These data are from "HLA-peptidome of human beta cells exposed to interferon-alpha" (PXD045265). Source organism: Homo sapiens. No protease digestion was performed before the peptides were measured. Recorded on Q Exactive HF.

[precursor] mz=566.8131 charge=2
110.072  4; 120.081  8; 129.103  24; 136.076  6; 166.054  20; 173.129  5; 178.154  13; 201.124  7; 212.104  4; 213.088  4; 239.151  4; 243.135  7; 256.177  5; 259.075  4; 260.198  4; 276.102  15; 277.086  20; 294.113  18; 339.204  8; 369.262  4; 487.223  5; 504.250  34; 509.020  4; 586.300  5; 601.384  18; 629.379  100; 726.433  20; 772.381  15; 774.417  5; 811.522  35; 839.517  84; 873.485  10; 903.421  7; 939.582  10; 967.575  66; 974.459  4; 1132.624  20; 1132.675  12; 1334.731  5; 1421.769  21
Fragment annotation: [(136.08, "immonium Y"), (166.05, "y1"), (239.15, "b2-NH3"), (256.18, "b2"), (276.10, "y2-H2O"), (277.09, "y2-NH3"), (294.11, "y2"), (339.20, "int. PLQ"), (369.26, "b3"), (487.22, "y4-NH3"), (504.25, "y4"), (601.38, "a5"), (629.38, "b5"), (726.43, "b6"), (811.52, "a7"), (839.52, "b7"), (939.58, "a8"), (967.58, "b8"), (1132.62, "precursor")]
Possible sequences:
1. VRLPYPLQM[+15.9949]: 99%
Elemental formula: C52H85N13O13S
Monoisotopic mass: 1131.6111 Da
Intensity explained: 74%
Measured neutral mass: 1131.612 Da
Another precursor seems to contribute: GTAMWFRTY (2+), giving y4 586.30, y5 772.38, y6 903.42, y7 974.46